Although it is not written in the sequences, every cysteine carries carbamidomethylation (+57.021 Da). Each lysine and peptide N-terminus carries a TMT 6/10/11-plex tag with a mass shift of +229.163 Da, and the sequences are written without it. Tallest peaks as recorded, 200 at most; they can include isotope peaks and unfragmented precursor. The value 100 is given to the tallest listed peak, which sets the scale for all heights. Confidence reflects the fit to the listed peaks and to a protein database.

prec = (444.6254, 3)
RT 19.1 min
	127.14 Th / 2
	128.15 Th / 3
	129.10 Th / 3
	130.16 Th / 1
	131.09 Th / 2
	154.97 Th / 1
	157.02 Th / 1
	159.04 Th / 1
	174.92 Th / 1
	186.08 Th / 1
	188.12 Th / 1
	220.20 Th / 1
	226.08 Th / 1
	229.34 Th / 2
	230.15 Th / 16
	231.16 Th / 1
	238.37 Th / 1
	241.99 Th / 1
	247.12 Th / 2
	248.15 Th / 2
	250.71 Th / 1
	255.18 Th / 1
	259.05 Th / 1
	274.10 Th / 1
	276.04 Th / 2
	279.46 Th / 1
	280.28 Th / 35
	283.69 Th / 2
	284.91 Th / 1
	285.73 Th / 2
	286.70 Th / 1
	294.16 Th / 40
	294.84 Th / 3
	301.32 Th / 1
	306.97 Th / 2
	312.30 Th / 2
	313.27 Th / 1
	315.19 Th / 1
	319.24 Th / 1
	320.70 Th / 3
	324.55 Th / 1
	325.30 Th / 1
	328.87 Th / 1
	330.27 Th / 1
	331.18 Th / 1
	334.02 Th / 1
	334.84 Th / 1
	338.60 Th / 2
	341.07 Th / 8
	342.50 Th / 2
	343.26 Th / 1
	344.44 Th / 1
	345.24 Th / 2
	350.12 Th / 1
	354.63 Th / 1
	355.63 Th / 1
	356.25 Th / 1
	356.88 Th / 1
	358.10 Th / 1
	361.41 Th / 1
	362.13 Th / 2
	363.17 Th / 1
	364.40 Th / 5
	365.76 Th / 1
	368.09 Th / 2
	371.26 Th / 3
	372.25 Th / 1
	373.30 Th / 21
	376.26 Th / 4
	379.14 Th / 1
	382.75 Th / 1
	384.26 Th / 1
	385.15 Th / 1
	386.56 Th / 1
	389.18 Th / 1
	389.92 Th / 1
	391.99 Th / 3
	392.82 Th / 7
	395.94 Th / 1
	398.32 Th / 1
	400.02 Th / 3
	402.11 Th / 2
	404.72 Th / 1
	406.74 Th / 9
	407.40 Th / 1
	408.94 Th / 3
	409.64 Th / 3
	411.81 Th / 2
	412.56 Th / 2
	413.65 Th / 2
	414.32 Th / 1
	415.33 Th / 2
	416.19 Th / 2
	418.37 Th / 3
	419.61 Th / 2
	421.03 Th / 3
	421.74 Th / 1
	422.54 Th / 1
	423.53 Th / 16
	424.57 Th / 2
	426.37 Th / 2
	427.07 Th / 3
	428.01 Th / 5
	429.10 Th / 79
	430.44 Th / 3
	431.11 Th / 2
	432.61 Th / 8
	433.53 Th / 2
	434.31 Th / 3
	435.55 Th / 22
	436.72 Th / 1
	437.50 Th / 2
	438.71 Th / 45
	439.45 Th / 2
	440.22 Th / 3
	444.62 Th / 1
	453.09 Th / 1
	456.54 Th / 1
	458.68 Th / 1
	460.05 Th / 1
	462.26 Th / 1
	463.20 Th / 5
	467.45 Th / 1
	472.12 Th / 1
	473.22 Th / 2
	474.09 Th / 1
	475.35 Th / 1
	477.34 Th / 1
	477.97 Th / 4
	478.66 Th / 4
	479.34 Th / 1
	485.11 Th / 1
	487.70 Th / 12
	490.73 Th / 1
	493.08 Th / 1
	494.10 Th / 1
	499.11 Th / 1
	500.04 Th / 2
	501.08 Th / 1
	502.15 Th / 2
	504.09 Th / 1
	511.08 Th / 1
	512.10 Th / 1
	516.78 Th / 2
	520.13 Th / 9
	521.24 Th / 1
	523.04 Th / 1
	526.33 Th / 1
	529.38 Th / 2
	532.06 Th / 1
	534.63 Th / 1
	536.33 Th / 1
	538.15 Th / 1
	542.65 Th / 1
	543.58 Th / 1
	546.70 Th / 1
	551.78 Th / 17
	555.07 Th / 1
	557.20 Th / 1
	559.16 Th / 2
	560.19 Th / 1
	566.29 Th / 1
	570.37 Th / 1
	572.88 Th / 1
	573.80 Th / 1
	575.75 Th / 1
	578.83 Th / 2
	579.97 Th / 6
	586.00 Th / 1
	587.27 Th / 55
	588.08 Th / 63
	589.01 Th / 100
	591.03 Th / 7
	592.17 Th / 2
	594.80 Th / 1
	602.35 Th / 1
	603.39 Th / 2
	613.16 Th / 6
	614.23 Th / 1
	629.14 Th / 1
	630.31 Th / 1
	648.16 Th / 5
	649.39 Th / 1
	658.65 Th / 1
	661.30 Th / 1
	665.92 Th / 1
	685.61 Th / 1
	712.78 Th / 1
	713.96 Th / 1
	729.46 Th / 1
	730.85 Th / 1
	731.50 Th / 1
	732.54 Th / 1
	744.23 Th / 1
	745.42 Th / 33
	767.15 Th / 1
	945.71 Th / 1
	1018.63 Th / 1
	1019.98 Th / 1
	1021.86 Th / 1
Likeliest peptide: KPGAGSK (prob. 98%)
Chemical formula: C51[13C]12H109N12[15N]3O15; Protein's organism: Mus musculus; Observed mass: 1330.854 Da; Residues the ladder does not order: none
Explained peaks:
294.16 → b1^2
371.26 → b3^2
373.30 → y6^2
376.26 → y1
406.74 → b4^2
435.55 → b5^2
438.71 → prec-H2O^3
463.20 → y2
478.66 → b6^2
520.13 → y3
521.24 → y3 M+1
587.27 → b1
648.16 → y5
745.42 → y6

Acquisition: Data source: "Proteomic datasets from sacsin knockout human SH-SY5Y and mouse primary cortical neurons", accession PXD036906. Organism of origin: Mus musculus. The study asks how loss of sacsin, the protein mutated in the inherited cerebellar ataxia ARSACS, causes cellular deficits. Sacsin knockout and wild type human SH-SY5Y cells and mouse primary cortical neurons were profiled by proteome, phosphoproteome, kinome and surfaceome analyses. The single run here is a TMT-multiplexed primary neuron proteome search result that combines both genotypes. Protease for the digest: trypsin. Note that fragmentation was by CID. The fragment scans are low resolution (about ±0.5 m/z).